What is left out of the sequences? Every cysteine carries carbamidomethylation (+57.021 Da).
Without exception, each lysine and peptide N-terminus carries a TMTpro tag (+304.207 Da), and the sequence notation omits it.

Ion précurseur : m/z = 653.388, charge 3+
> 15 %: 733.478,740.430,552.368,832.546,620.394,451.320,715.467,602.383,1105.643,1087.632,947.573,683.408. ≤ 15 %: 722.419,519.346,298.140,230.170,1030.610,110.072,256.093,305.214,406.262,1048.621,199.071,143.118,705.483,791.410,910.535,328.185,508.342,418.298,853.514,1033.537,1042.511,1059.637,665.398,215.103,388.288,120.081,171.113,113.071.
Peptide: TLTIVDTGIGMTK - 80% / TLTLVDTGIGMTK - 15%
The sequence fits with Ile and with Leu.
Peak assignments, taking the likeliest candidate: 143.118 [internal GI-CO], 171.113 [internal GI], 215.103 [internal VD], 305.214 [tag ion], 328.185 [internal IVD], 406.262 [b1+], 451.320 [y1+], 519.346 [b2+], 552.368 [y2+], 602.383 [b3-H2O+], 620.394 [b3+], 665.398 [y3-H2O+], 683.408 [y3+], 705.483 [a4+], 715.467 [b4-H2O+], 722.419 [y4-H2O+], 733.478 [b4+], 740.430 [y4+], 832.546 [b5+], 853.514 [y5+], 910.535 [y6+], 947.573 [b6+], 1030.610 [b7-H2O+], 1048.621 [b7+], 1087.632 [b8-H2O+], 1105.643 [b8+]

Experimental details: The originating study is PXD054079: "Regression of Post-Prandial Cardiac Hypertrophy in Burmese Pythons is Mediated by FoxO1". Sample species: Python bivittatus. Conditions of this sample: material: heart ventricle tissue; mixed: pooled feeding timepoints (TMT multiplex). Peptides were generated by digestion with trypsin. MS used: Q Exactive HF-X. Processing: isotope clusters collapsed and converted to charge 1; other peaks left as measured.